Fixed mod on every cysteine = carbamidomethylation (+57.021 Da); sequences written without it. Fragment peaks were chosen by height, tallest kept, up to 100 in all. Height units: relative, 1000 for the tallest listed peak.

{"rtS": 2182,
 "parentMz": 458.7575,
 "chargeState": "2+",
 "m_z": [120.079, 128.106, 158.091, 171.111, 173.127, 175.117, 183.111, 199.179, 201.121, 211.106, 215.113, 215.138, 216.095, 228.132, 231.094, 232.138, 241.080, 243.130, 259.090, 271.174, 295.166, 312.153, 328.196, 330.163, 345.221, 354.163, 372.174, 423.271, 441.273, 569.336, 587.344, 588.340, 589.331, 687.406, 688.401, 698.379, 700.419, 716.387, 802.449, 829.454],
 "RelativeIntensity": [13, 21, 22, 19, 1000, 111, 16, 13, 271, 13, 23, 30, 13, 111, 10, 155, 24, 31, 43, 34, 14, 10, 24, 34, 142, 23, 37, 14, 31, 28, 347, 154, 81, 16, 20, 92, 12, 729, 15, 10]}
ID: SLEELIGR (confident)
Mods: none | Elemental formula: C39H69N11O14 | Error: -2.3 ppm | Backbone bonds with an ion: 5 of 7 | Observed mass: 915.500 Da | Residues whose order the peaks leave open: S1-L2, E4-L5
Matched peaks: 175.117 y1; 232.138 y2; 345.221 y3; 587.344 y5; 716.387 y6; 201.121 b2; 330.163 b3; 158.091 y1-NH3; 215.113 y2-NH3; 328.196 y3-NH3; 441.273 y4-NH3; 569.336 y5-H2O; 698.379 y6-H2O; 183.111 b2-H2O; 312.153 b3-H2O; 173.127 a2; 171.111 int IG; 215.138 int LE-CO; 231.094 int EE-CO; 241.080 int EE-H2O; 243.130 int LE; 259.090 int EE; 354.163 int LEE-H2O; 372.174 int LEE

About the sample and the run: Digested with trypsin. The instrument in this experiment was Orbitrap Exploris 480; ions were fragmented by HCD.